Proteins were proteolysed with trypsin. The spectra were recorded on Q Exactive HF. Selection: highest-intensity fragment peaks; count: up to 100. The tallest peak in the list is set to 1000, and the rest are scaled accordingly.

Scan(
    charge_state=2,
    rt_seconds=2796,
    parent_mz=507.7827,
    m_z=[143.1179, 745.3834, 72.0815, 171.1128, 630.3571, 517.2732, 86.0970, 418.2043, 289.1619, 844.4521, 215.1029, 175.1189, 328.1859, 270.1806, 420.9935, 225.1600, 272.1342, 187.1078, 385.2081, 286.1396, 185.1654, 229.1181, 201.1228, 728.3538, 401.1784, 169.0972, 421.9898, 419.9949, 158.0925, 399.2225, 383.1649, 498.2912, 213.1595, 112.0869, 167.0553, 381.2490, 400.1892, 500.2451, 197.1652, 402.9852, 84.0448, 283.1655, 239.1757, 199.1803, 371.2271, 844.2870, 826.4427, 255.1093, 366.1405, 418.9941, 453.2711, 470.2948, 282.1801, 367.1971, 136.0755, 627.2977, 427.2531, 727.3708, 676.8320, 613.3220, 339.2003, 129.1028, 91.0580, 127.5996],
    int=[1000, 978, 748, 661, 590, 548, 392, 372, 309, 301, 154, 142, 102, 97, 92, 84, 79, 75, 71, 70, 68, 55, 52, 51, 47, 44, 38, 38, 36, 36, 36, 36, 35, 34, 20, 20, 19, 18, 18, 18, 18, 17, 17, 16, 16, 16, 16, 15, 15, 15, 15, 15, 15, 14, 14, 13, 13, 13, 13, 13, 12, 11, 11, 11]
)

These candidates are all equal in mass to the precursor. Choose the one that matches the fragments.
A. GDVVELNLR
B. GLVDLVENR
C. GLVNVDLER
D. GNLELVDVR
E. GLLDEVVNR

Option B: GLVDLVENR. Matched b and y fragment ions: 4 for A, 11 for B, 5 for C, 1 for D and 5 for E.

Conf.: 99%
Identified fragments:
| m/z | ion |
|---|---|
| 72.08 | imm V |
| 84.04 | imm E-H2O |
| 86.10 | imm L/I |
| 112.09 | imm R-NH3 |
| 143.12 | a2 |
| 158.09 | y1-NH3 |
| 171.11 | b2 |
| 175.12 | y1 |
| 185.17 | int(LV-CO) |
| 187.11 | int(VD-CO) |
| 201.12 | int(DL-CO) |
| 213.16 | int(LV) |
| 215.10 | int(VD) |
| 229.12 | int(DL) |
| 270.18 | b3 |
| 272.13 | y2-NH3 |
| 289.16 | y2 |
| 328.19 | int(LVD) |
| 367.20 | b4-H2O |
| 385.21 | b4 |
| 400.19 | y3-H2O |
| 401.18 | y3-NH3 |
| 418.20 | y3 |
| 427.25 | int(VDLV) |
| 470.29 | a5 |
| 498.29 | b5 |
| 500.25 | y4-NH3 |
| 517.27 | y4 |
| 630.36 | y5 |
| 727.37 | y6-H2O |
| 728.35 | y6-NH3 |
| 745.38 | y6 |
| 826.44 | y7-H2O |
| 844.45 | y7 |